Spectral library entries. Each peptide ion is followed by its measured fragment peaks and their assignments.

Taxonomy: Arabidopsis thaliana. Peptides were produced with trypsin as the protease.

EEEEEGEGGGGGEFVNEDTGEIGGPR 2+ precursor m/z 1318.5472
143.916 61
180.534 65
187.071 83 EG internal
241.083 115 b2-H2O
259.093 165 b2
297.237 109
370.125 126 b3-H2O
386.214 592 y4
388.133 162 b3
499.296 203 y5
517.173 145 b4
681.226 147
685.364 279 y7
786.412 353 y8
901.439 278 y9
958.513 145
974.503 155
1030.481 415 y10
1120.012 147
1144.525 999 y11
1243.587 437 y12
1310.982 159
1390.680 380 y13
1804.808 919 y19
Confidence: 99%

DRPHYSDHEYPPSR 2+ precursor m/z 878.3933
158.091 15 y1-NH3
175.118 112 y1
179.500 15
202.769 14
219.657 21
235.119 37 PH internal
244.166 18
255.108 285 b2-NH3
272.131 175 b2
342.175 26 y3-NH3
356.457 23
359.203 27 y3
361.259 20
396.226 42
421.989 19
439.227 205 y4-NH3
446.840 24
456.254 201 y4
495.843 23
506.243 34 b4
539.267 156
550.954 20
569.683 26
587.357 28
619.317 280 y5
667.336 243
677.297 34
742.832 38 y12²⁺
756.330 51 b6
768.424 205
799.379 66
811.865 72 y13-H2O²⁺
820.878 950 y13²⁺
847.883 34
854.342 42 b7-NH3
859.412 27
861.877 30
869.883 845 parent-NH3²⁺
871.367 842 b7
885.416 999 y7
896.516 28
904.414 31
1077.521 179
1090.529 243
1137.468 282 b9
1272.522 32
1300.527 214 b10
1484.640 479 y12
Confidence: 99%

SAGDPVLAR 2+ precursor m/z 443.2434
158.092 13 y1-NH3
159.076 184 b2
169.133 45 PV-CO internal
175.118 51 y1
197.128 27 PV internal
216.098 58 b3
244.093 11 AGD internal
246.156 18 y2
278.184 71 y5²⁺
331.125 49 b4
342.211 16 y3-NH3
359.240 66 y3
372.224 18
458.308 61 y4
555.359 999 y5
670.389 22 y6
727.406 316 y7
Confidence: 99%

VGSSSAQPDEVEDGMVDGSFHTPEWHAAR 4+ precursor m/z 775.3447
157.084 74
175.119 91 y1
199.180 120
201.125 55
213.088 237 PD internal
215.139 71
227.176 114
245.076 81 DE internal
302.099 57 EDG internal
317.193 62 y3
342.129 338 PDE internal
359.204 151
377.185 84
390.162 62
441.198 119 PDEV internal
453.209 97
454.251 63 y4
506.259 64
537.253 123 y14³⁺
543.767 67 y9-H2O²⁺
553.273 83
570.248 96
581.267 123
589.289 80 a7
599.277 118 b7-H2O
602.329 60
617.289 379 b7
640.328 87 y5
645.265 68
673.363 160
685.272 180
689.331 100 y12-H2O²⁺
698.331 501 y12²⁺
742.280 91
747.337 100 y13-NH3²⁺
755.844 811 y13²⁺
786.443 93
796.370 131 y14-H2O²⁺
805.377 629 y14²⁺
822.362 72
828.363 374
866.429 867 y7
870.897 294 y15²⁺
899.408 752 y16²⁺
924.295 59
941.399 61
956.921 404 y17²⁺
957.416 587 y17²⁺ iso1
967.475 312 y8
974.520 116
1003.425 60
1012.439 303 y18-H2O²⁺
1021.440 999 y18²⁺
1046.578 86
1061.980 61 y19-H2O²⁺
1070.982 243 y19²⁺
1104.521 220 y9
1126.986 66 y20-NH3²⁺
1135.494 168 y20²⁺
1160.600 90
1241.538 311 y22²⁺
1251.607 83 y10
1323.646 246
1358.566 79 b14
Confidence: 99%

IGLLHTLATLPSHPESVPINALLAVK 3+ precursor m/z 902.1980
147.113 106 y1
162.842 36
173.128 50
185.166 45
201.123 52
284.198 116 b3
314.134 61 PES internal
317.218 104 y3
325.188 84 PIN internal
430.303 87 y4
483.684 80
506.339 74
534.336 183 b5
535.355 23
617.377 90 b6-H2O
635.391 153 b6
641.075 67
654.900 136
669.394 78
675.902 321 y13²⁺
677.898 99 b13²⁺
698.063 79
748.475 96 b7
770.440 131
802.129 87
815.146 89
836.476 177 y16²⁺
864.845 133
875.487 255
883.986 337 b17²⁺
896.190 743 parent-H2O³⁺
920.560 93 b9
938.599 429 y9
944.032 93
989.583 107
1015.629 160 b10-H2O
1035.603 431 y20²⁺
1081.604 437 b21²⁺
1086.122 335 y21²⁺
1138.132 140 b22²⁺
1154.659 326 y22²⁺
1350.805 999 y13
Confidence: 99%

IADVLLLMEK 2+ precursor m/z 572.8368
147.112 62 y1
157.133 397 a2
185.128 282 b2
187.107 133 DV-CO internal
199.180 358 LL-CO internal
213.159 49 VL internal
215.102 131 DV internal
227.174 265 LL internal
233.094 27 ME-CO internal
240.132 38
257.020 29
258.144 150 y2-H2O
261.088 30 ME internal
276.154 61 y2
286.139 114 ADV internal
300.154 439 b3
326.241 38 VLL internal
328.186 305 DVL internal
340.257 44 LLL internal
371.227 53 a4
374.171 34 LME internal
399.222 216 b4
407.193 420 y3
413.239 36
441.270 243 DVLL internal
487.259 35 LLME internal
512.306 155 b5
516.286 33 y9²⁺
517.293 141
520.276 366 y4
526.357 33
554.352 121
607.377 40 b6-H2O
625.387 132 b6
633.363 413 y5
643.343 38
685.386 41
729.615 40
746.443 637 y6
787.473 247
845.515 208 y7
859.505 60
916.515 116
960.541 999 y8
1031.578 834 y9
Confidence: 99%